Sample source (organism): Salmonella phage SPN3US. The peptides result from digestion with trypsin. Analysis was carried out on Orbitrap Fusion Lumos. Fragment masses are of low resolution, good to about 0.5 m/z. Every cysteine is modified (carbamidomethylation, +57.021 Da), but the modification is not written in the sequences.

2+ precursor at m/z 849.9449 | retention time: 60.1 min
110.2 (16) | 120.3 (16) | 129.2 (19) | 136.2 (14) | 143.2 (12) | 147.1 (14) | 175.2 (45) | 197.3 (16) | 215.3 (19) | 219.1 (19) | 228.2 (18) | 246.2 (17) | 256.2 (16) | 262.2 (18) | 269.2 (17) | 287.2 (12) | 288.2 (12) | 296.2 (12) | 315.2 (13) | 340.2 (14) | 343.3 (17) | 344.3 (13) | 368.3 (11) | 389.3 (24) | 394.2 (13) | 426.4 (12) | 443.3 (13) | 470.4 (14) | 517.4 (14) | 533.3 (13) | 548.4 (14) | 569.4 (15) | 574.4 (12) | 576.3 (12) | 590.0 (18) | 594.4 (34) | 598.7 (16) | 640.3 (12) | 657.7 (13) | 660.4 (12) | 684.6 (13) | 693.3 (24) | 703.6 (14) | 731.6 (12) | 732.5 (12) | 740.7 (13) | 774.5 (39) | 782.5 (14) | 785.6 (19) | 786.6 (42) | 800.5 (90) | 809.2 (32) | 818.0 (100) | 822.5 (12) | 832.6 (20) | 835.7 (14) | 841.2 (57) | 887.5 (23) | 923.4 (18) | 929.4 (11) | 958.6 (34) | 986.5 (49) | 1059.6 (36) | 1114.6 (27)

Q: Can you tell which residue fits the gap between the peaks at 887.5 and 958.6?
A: The gap comes to 71.1. The residue that fits is alanine (A), residue mass 71.0.

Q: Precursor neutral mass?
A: A neutral mass of 1697.875 Da follows from (m/z − 1.00728) × 2.

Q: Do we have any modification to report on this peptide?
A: Yes, the peptide has oxidation on M2.

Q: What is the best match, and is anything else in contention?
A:
#1 AM[Oxidation]IGNHTAIGAIMVQR | high

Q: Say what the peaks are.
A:
mz,ion
110.2,imm(H)
175.2,y1
219.1,b2
389.3,b4
533.3,y4
640.3,b6
684.6,y13++
774.5,y7
841.2,precursor-H2O++
887.5,y8
958.6,y9
1059.6,y10